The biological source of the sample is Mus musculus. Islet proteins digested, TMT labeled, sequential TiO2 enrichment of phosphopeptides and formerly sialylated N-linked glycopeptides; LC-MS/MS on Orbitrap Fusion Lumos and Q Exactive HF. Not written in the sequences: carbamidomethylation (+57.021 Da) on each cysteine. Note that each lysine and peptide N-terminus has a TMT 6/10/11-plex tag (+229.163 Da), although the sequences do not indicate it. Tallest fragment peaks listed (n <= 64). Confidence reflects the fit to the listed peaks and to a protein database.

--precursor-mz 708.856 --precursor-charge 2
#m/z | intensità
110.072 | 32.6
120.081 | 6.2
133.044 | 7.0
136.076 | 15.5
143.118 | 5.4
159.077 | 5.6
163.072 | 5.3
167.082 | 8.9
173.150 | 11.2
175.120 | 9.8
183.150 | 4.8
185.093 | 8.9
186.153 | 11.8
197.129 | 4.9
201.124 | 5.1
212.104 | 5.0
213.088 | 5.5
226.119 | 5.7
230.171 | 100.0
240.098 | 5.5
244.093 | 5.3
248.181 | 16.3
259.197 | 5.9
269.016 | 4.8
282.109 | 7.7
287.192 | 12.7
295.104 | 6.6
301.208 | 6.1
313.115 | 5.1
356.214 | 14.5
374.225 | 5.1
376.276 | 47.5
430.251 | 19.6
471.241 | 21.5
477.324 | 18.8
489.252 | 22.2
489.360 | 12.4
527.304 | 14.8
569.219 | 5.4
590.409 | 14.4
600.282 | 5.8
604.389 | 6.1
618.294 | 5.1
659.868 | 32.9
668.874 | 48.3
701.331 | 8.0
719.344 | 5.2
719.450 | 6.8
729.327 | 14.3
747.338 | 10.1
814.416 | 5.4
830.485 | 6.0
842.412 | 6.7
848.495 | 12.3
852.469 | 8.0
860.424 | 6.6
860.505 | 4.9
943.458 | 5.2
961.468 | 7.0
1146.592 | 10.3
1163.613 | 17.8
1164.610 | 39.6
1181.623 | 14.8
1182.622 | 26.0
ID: QMQ[Deamidated]Q[Deamidated]IT[Phospho]K
Est. probability: 90%
Modifications: deamidation on Q3, deamidation on Q4 and phosphorylation on T6 | Calculated monoisotopic mass: 1415.7137 Da | Cleavages seen: 5 of 6
What each peak is: y1 376.28; b2-H2O 471.24; b2 489.25; b3-H2O 600.28; b3 618.29; prec-H3PO4^2+ 659.87; a4 719.34; b4-H2O 729.33; b4 747.34; y5-H3PO4 830.49; b5-H2O 842.41; b5 860.42; b6-H3PO4 943.46; y6-H3PO4 961.47